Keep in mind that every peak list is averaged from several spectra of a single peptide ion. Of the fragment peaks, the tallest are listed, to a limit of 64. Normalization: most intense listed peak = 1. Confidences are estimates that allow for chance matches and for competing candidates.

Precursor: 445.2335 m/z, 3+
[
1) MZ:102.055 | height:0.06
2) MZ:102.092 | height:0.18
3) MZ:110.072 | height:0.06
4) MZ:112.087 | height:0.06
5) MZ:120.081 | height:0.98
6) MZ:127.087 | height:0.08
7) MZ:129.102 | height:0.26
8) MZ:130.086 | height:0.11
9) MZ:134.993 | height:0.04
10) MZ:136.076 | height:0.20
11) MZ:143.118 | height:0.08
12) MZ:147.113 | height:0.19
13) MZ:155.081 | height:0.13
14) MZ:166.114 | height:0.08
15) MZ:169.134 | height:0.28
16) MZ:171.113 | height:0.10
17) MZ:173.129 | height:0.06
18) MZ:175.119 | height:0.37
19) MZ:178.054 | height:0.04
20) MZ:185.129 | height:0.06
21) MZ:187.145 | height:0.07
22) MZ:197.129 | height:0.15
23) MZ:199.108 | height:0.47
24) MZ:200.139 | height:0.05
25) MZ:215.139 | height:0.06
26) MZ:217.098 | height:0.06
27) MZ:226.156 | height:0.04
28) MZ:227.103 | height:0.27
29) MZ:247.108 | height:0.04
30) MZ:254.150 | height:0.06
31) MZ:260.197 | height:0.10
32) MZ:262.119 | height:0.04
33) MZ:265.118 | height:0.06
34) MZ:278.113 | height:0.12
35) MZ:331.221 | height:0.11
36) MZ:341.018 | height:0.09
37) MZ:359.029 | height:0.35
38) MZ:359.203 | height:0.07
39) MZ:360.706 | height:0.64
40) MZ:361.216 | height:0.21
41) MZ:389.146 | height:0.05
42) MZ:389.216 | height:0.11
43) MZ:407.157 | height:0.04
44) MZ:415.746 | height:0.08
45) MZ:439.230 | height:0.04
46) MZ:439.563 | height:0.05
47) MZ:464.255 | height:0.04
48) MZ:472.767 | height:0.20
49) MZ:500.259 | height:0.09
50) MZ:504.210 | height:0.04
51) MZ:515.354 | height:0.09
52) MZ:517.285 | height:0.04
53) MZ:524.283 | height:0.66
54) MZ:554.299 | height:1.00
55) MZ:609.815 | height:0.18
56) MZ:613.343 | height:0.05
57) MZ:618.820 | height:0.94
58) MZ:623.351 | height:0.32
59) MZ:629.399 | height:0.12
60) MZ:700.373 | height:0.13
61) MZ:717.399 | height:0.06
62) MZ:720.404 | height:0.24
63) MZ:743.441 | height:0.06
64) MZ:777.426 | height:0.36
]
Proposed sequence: PEYNISLGERR (high, 99%)
Chemical formula: C57H92N18O19 | Theoretical neutral mass: 1332.6786 Da
Explained peaks: y(9)^2 at 554.299, y(10)^2 at 618.820, a(2) at 199.108, y(1) at 175.119, b(2) at 227.103, y(8)^2 at 472.767, imm Y at 136.076, y(10)-H2O^2 at 609.815, y(6)-NH3 at 700.373, y(2) at 331.221, y(4)-NH3 at 500.259, y(7)^2 at 415.746, y(2)^2 at 166.114, y(6)^2 at 359.203, y(6) at 717.399, imm R-NH3 at 112.087, imm E at 102.055, int(EYN-H2O) at 389.146, y(5)-NH3 at 613.343, p-NH3^3 at 439.563, y(4) at 517.285, p-H2O^3 at 439.230, int(EYN) at 407.157, y(8)-NH3^2 at 464.255, b(4) at 504.210

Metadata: Origin (species): Escherichia coli. Note that fragmentation was by HCD.